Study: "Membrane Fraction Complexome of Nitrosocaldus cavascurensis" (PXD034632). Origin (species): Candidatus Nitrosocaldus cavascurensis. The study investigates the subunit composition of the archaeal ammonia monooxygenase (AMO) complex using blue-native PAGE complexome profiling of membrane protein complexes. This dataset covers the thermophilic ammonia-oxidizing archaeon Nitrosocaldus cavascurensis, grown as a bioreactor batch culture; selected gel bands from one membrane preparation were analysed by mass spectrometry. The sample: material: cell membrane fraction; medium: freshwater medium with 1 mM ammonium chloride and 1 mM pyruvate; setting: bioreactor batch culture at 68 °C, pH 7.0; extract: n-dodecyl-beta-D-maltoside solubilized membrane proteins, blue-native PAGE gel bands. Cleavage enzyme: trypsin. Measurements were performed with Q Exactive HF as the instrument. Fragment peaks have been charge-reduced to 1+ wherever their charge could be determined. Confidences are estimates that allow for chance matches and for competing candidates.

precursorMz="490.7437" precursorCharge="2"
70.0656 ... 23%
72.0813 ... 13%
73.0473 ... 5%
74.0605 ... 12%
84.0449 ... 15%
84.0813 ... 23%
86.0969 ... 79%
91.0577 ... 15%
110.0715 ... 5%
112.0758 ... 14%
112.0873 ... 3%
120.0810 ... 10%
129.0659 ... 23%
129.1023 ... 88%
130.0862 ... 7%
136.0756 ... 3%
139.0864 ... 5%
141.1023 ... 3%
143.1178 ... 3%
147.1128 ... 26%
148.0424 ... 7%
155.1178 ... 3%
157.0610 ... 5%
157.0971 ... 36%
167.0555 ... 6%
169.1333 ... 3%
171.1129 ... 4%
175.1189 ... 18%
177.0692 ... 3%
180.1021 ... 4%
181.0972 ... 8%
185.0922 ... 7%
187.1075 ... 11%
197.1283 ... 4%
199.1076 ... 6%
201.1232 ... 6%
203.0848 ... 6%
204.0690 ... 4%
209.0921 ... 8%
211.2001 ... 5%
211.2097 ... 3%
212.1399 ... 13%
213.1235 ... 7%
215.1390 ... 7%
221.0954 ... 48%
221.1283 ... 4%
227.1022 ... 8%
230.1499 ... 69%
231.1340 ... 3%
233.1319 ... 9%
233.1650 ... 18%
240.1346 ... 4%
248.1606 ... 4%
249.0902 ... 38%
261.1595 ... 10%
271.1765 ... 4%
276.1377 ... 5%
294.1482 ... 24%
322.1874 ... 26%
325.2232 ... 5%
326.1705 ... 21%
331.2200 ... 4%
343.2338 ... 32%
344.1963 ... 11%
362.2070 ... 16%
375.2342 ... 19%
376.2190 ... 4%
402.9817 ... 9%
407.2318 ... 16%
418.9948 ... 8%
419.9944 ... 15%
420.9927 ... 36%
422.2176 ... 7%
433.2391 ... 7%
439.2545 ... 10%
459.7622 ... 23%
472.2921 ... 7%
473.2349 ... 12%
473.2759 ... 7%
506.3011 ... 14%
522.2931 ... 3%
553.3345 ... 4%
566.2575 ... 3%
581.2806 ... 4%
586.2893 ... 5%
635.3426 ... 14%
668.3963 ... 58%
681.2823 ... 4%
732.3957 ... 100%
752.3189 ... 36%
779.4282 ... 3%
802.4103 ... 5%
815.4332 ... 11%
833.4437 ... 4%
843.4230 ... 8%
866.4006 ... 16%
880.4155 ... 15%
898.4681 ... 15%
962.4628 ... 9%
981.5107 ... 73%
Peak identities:
* 147.1128 = y1
* 294.1482 = y2
* 407.2318 = y3
* 506.3011 = y4
* 635.3426 = y5
* 732.3957 = y6
* 833.4437 = y7
* 249.0902 = b2
* 129.1023 = y1-H2O
* 130.0862 = y1-NH3
* 230.1499 = y2-CH4SO
* 276.1377 = y2-H2O
* 343.2338 = y3-CH4SO
* 668.3963 = y6-CH4SO
* 815.4332 = y7-H2O
* 185.0922 = b2-CH4SO
* 221.0954 = a2
* 326.1705 = internal PEV
* 439.2545 = internal PEVI
* 586.2893 = internal PEVIM(ox)
* 70.0656 = immonium P
* 72.0813 = immonium V
* 74.0605 = immonium T
* 84.0449 = immonium E-H2O
* 84.0813 = immonium K-NH3
* 86.0969 = immonium L/I
Shortlist: {"M(ox)TPEVIM(ox)K": "almost certain"}
PTMs: oxidation on M1 and oxidation on M7; Calculated monoisotopic mass: 979.4718 Da; Bond coverage: 7 of 7; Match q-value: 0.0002; Protein: Archaeal/vacuolar-type H+-ATPase subunit C (NCAV_0071, A0A2K5ANQ3); Organism: Candidatus Nitrosocaldus; Neutral mass: 979.473 Da; Order not shown by the fragments: none